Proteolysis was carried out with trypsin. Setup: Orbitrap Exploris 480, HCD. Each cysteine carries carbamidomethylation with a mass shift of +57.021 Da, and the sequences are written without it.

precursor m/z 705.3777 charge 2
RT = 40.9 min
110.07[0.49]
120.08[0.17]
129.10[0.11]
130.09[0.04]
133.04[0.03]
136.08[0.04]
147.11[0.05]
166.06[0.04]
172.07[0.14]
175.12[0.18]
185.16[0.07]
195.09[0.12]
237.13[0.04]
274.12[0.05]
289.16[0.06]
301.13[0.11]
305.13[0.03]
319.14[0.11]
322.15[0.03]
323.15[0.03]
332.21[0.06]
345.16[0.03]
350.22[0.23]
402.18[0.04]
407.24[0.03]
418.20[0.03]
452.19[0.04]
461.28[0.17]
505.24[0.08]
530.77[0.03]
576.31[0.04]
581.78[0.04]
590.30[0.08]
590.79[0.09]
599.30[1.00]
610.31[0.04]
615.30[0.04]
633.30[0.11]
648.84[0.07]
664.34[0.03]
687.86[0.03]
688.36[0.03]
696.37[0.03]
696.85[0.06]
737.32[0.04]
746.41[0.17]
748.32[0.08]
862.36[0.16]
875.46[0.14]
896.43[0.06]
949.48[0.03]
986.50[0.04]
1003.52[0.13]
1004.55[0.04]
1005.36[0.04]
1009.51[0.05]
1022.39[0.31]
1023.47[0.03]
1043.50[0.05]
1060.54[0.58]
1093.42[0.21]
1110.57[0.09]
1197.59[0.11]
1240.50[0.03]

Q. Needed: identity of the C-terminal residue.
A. Arginine, R.

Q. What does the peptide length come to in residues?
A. It has 13 residues.

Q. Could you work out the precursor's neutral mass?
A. A neutral mass of 1408.741 Da follows from (m/z − 1.00728) × 2.

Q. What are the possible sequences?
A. LVHGQEGLDSAKR
Confidence in the match: 0.99

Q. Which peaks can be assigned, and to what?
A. imm H 110.07, y1+ 175.12, a2+ 185.16, int(HG) 195.09, int(VH) 237.13, int(HGQ) 323.15, b3-H2O+ 332.21, b3+ 350.22, b4+ 407.24, int(HGQE) 452.19, y4+ 461.28, y10++ 530.77, y5+ 576.31, y11-H2O++ 590.30, y11-NH3++ 590.79, y11++ 599.30, y12++ 648.84, b6+ 664.34, precursor-H2O++ 696.37, y7+ 746.41, y8+ 875.46, b9+ 949.48, y9-NH3+ 986.50, y9+ 1003.52, y10-NH3+ 1043.50, y10+ 1060.54, y11+ 1197.59
Looks chimeric with: GNFACNDQSENR, 2+, precursor 706.29. Ions: b2+ 172.07, y2+ 289.16, b3+ 319.14, y3+ 418.20, y5+ 633.30, y6+ 748.32, y7+ 862.36, y8+ 1022.39, y10+ 1240.50